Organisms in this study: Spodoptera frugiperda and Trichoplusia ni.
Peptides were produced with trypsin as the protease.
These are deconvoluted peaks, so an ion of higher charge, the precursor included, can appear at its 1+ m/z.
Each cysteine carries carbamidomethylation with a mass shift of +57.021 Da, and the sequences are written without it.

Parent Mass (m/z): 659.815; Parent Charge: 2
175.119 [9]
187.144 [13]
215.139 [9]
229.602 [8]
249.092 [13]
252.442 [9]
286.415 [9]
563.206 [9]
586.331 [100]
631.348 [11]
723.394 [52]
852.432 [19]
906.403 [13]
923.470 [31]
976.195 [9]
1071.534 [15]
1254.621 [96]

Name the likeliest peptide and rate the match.
M[+15.9949]TFAEHPSGGLR, secure

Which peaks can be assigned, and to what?
586.331 y6
723.394 y7
923.470 y9
852.432 y8
249.092 b2
175.119 y1

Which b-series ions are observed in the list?
b2.

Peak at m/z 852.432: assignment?
m/z: 852.432 | Ion: y8 | Description: the last 8 residues (EHPSGGLR), charge 1+

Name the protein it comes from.
cyclin-dependent kinase (LOC113504602, A0A7E5WR15, Trichoplusia ni), residues 792 to 803.

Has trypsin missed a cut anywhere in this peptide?
None were missed.